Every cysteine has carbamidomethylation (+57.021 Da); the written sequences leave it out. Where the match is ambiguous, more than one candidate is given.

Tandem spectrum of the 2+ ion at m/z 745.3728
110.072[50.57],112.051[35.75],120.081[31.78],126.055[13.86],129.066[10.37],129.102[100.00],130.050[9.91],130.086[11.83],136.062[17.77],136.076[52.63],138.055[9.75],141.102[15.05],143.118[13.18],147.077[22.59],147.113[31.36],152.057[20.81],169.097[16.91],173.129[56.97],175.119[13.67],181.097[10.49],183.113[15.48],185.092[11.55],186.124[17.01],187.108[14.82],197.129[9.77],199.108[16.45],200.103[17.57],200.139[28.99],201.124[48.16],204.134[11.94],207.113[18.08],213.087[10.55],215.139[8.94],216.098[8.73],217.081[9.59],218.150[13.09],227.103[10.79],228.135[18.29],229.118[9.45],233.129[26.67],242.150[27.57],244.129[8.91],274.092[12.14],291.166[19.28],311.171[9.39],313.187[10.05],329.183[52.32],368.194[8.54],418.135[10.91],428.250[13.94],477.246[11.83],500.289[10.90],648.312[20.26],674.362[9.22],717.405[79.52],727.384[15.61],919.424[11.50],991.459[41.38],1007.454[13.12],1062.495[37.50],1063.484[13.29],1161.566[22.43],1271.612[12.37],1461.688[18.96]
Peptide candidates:
1) SLQVASQQGNWSGK	99%
Modifications: none
Chemical formula: C63H100N20O22
Mass error: -0.7 ppm
Share of listed intensity explained: 40%
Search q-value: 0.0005
Protein's organism: Mus musculus
Observed mass: 1488.731 Da
Residues the ladder does not order: S1-L2, S6-Q8, G9-N10
What each peak is:
| m/z | ion |
|---|---|
| 129.102 | y1-H2O+ |
| 130.086 | y1-NH3+ |
| 147.113 | y1+ |
| 173.129 | a2+ |
| 183.113 | b2-H2O+ |
| 186.124 | y2-H2O+ |
| 187.108 | y2-NH3+ |
| 201.124 | b2+ |
| 204.134 | y2+ |
| 291.166 | y3+ |
| 311.171 | b3-H2O+ |
| 329.183 | b3+ |
| 428.250 | b4+ |
| 477.246 | y4+ |
| 648.312 | y6+ |
| 991.459 | y9+ |
| 1062.495 | y10+ |
| 1161.566 | y11+ |
| 1271.612 | y12-H2O+ |

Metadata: The sample was obtained from Mus musculus. The sample: strain: NOD; material: pancreatic islets. The proteins underwent trypsin digestion. The mass spectrometer used for acquisition was timsTOF. Processing: isotope clusters collapsed and converted to charge 1; other peaks left as measured.